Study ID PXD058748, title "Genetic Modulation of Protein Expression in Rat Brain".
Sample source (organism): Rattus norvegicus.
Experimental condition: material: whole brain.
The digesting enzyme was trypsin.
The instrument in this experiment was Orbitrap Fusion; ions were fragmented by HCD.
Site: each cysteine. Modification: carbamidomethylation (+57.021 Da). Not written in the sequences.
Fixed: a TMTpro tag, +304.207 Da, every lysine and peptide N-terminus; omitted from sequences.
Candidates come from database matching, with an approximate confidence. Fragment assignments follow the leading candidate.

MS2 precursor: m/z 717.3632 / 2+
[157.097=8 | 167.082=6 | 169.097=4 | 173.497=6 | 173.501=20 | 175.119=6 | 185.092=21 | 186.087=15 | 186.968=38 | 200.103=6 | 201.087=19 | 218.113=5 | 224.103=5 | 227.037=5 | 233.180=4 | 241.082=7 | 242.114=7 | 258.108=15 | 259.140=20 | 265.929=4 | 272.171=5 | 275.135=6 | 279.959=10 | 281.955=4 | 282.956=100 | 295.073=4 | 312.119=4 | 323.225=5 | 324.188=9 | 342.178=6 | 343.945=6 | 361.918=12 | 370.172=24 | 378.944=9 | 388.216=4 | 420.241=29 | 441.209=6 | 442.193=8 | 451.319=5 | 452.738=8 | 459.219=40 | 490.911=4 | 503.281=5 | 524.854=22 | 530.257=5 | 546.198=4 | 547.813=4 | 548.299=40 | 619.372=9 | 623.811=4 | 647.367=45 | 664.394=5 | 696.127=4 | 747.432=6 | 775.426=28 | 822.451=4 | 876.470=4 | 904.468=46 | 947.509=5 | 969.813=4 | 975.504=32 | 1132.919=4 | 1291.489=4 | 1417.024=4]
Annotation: b5 at 904.468 | b3 at 647.367 | b2 at 548.299 | y5 at 459.219 | b6 at 975.504 | b1 at 420.241 | b4 at 775.426 | internal PSGQ at 370.172 | internal PS at 185.092 | y2-NH3 at 201.087 | y3-NH3 at 258.108 | internal GQ at 186.087 | a3 at 619.372 | internal PS-CO at 157.097 | y5-NH3 at 442.193 | internal PSG at 242.114 | y5-H2O at 441.209 | a4 at 747.432 | y2-H2O at 200.103 | internal PS-H2O at 167.082 | y3 at 275.135 | y2 at 218.113 | internal PSG-H2O at 224.103 | a6 at 947.509 | y6 at 530.257 | a5 at 876.470 | internal AP at 169.097
Proposed peptide: DQVQEAPSGQA
Match probability: 0.99
Modifications: only the fixed ones; Calculated monoisotopic mass: 1432.7119 Da; Precursor error: -0.0 ppm; Intensity explained: 55%; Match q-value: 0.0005; Order taken from the database: P7-S8, Q10-A11